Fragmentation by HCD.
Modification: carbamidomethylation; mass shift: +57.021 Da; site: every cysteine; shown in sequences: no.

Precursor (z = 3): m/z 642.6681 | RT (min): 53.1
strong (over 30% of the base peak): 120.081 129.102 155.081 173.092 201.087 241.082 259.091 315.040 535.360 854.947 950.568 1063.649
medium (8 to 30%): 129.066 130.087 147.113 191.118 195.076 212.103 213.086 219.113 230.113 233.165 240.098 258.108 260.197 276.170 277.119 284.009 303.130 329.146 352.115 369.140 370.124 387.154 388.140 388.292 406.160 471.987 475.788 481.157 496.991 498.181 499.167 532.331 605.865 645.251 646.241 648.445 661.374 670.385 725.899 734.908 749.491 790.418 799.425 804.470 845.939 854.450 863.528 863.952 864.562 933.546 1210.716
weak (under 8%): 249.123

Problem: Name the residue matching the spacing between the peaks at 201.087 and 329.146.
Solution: The peaks are 128.059 apart, matching glutamine (Q) with residue mass 128.059.

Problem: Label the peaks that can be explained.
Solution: 260.197 y2 +KI, 388.292 y3 +K, 535.360 y4 +F, 648.445 y5 +L, 749.491 y6 +T, 863.528 y7 +N, 950.568 y8 +S, 475.788 y8^2+, 1063.649 y9 +I, 532.331 y9^2+, 1210.716 y10 +F, 605.865 y10^2+, 670.385 y11^2+ +E, 734.908 y12^2+ +E, 799.425 y13^2+ +E, 201.087 b2 +AE, 329.146 b3 +Q, 933.546 y8-NH3, 661.374 y11-H2O^2+, 725.899 y12-H2O^2+, 790.418 y13-H2O^2+, 854.450 y14-H2O^2+, 854.947 y14-NH3^2+, 173.092 a2, 230.113 int EQ-CO, 240.098 int EQ-H2O, 241.082 int EE-H2O, 249.123 int EF-CO, 258.108 int EQ, 259.091 int EE, 276.170 int FK, 277.119 int EF, 303.130 int SNT, 369.140 int EQE-H2O, 387.154 int EQE, 406.160 int EEF, 120.081 immonium F

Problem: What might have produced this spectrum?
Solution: AEQEEEFISNTLFKKI
ID confidence: very high

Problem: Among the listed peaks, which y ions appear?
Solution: y2, y3, y4, y5, y6, y7, y8, y9, y10, y11, y12 and y13.

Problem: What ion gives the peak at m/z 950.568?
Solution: m/z 950.568 is y8: the last 8 residues (SNTLFKKI), charge 1+.

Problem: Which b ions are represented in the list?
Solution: b2 and b3.

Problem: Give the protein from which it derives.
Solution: Coiled-coil domain-containing protein 6 (CCDC6, Q16204), residues 105 to 120.